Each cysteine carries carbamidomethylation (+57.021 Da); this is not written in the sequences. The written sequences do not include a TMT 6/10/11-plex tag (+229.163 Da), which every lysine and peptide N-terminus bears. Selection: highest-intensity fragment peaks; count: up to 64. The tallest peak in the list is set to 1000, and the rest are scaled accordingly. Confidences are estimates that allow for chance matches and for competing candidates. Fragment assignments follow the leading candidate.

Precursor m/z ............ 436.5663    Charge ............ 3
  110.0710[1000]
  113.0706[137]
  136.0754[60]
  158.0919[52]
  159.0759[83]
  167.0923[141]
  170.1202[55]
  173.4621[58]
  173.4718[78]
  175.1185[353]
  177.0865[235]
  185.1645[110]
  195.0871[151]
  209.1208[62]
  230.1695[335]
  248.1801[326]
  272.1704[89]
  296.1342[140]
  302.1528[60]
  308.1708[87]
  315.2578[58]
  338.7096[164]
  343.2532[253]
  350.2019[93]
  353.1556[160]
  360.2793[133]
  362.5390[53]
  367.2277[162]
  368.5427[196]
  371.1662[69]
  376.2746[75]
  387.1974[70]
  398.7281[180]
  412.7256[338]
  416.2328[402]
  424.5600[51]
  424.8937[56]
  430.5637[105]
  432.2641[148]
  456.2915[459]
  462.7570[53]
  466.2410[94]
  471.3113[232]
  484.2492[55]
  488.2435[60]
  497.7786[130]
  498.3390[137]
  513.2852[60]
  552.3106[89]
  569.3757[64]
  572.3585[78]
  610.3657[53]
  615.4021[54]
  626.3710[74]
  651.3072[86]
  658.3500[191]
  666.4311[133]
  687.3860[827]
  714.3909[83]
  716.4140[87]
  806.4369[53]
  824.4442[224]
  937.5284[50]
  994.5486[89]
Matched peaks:
m/z 177.0865: y(2) +TG
m/z 371.1662: y(4) +GH
m/z 484.2492: y(5) +I
m/z 343.2532: b(1) +L
m/z 471.3113: b(2) +Q
m/z 572.3585: b(3) +T
m/z 687.3860: b(4) +D
m/z 824.4442: b(5) +H
m/z 412.7256: b(5)^2+
m/z 937.5284: b(6) +I
m/z 994.5486: b(7) +G
m/z 497.7786: b(7)^2+
m/z 159.0759: y(2)-H2O
m/z 296.1342: y(3)-H2O
m/z 353.1556: y(4)-H2O
m/z 466.2410: y(5)-H2O
m/z 302.1528: y(6)-H2O^2+
m/z 806.4369: b(5)-H2O
m/z 315.2578: a(1)
m/z 430.5637: precursor-H2O^3+
m/z 167.0923: int GH-CO
m/z 195.0871: int GH
m/z 308.1708: int HIG
m/z 110.0710: immonium H
m/z 230.1695: tag ion
Peptide call: LQTDHIGHTG 99%
Molecular formula: C53[13C]4H91N16[15N]O18 | Calculated monoisotopic mass: 1306.6833 Da | Explained intensity: 51% | Cleavages seen: 8 of 9 | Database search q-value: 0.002 | Precursor neutral mass: 1306.677 Da | Termini: one end was not made by the enzyme

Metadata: The sample is from Thermochaetoides thermophila. The study asks how the thermophilic fungus Chaetomium thermophilum adapts to high temperature. Mycelia grown for 3 days at the minimum, optimum and maximum growth temperatures (30, 50 and 55 °C) were compared by TMT-labelled quantitative proteomics and HILIC-enriched N-glycoproteomics. Conditions of this sample: strain: CGMCC 3.17990; material: mycelium; medium: CCM medium; time: 3 days growth; temperature: 30, 50 and 55 °C mixed in one TMT set; fraction: 12. Proteins were subjected to digestion with trypsin. Fragmentation was carried out by HCD, with Q Exactive Plus as the instrument.